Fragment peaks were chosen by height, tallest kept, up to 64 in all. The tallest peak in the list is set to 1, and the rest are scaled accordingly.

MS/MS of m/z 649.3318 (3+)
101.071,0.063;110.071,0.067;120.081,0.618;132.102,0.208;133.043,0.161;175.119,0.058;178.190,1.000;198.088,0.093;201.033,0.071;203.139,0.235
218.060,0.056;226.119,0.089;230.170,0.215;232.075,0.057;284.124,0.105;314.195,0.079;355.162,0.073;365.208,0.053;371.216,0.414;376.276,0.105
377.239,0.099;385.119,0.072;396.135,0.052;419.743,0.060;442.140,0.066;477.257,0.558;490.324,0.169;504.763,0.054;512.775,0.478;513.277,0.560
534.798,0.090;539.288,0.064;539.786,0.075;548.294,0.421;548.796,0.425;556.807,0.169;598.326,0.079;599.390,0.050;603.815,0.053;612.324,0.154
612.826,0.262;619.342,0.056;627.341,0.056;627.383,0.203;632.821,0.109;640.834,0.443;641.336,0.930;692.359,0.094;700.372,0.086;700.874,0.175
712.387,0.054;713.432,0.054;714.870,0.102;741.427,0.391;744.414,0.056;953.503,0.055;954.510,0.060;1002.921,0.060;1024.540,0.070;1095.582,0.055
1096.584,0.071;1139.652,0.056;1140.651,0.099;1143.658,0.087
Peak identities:
120.081: F immonium
513.277: b7^2+ M+1
477.257: b6^2+
512.775: b7^2+
640.834: b10^2+
548.796: b8^2+ M+1
548.294: b8^2+
371.216: b4^2+
741.427: b4
203.139: y2
230.170: whole tag
132.102: y1
627.383: b3
490.324: b2
133.043: C(cam) immonium
612.324: b9^2+
284.124: int(PDA)
377.239: b1
314.195: b3^2+
539.786: b8-NH3^2+
355.162: int(PDAA)
1096.584: b8 M+1
1024.540: b7
110.071: H immonium
539.288: b8-H2O^2+
101.071: Q immonium
954.510: b6 M+1
419.743: b5^2+
232.075: int(C(cam)A)
218.060: int(GC(cam))
953.503: b6
1095.582: b8
713.432: a4
603.815: b9-NH3^2+
599.390: a3
Candidate: (tmt)-FLHNPDAAQGFVGC(cam)AL - 99%
Formula: C85[13C]4H133N22[15N]O24S; Precursor error: +0.9 ppm; Bond coverage: 12 of 15; Source protein: Methanethiol oxidase (SELENBP1, Q13228); Residues: 255-270; Protein's organism: Homo sapiens; Observed mass: 1944.974 Da; Peptide ends: one end was not made by the enzyme

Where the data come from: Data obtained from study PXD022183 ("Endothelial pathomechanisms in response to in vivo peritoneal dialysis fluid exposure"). Sample source (organism): Homo sapiens. Digestion: trypsin. The spectra come from Q Exactive, and fragmentation was by HCD.